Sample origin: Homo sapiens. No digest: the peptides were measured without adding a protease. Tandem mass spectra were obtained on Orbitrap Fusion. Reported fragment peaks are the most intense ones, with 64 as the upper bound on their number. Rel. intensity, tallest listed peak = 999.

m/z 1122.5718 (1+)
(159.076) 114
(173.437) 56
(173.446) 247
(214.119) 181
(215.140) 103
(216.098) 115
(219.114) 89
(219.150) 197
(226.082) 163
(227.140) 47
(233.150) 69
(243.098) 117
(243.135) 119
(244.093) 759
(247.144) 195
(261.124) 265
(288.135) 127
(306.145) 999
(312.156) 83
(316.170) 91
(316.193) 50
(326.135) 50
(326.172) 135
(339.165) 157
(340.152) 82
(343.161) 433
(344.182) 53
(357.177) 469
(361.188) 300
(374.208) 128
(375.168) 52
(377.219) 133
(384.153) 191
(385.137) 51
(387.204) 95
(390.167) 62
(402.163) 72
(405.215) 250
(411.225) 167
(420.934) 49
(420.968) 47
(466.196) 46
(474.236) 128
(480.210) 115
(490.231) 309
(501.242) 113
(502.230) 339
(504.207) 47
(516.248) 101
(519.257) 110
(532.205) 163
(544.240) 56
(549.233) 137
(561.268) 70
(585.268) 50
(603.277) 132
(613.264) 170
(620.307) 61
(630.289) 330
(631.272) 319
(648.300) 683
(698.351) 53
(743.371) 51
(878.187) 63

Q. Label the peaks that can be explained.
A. 233.15 [y2 +TI] | 159.08 [b2 +SA] | 306.15 [b3 +F] | 405.22 [b4 +V] | 519.26 [b5 +N] | 648.30 [b6 +E] | 215.14 [y2-H2O] | 344.18 [y3-H2O] | 501.24 [b5-H2O] | 502.23 [b5-NH3] | 630.29 [b6-H2O] | 631.27 [b6-NH3] | 743.37 [b7-H2O] | 377.22 [a4] | 620.31 [a6] | 339.17 [int. NEI-H2O] | 343.16 [int. VNE] | 357.18 [int. NEI] | 361.19 [int. FVN] | 490.23 [int. FVNE]

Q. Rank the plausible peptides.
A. SAFVNEIETI (near certain, 99%)

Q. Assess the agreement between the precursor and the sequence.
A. Referenced to the computed m/z of 1122.5677, the error is +3.6 ppm.

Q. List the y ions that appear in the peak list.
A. y2.

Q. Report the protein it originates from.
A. Utrophin (UTRN, P46939), residues 1060 to 1069.

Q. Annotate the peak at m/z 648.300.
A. Assignment for m/z 648.300: b6, i.e. the first 6 residues (SAFVNE), charge 1+.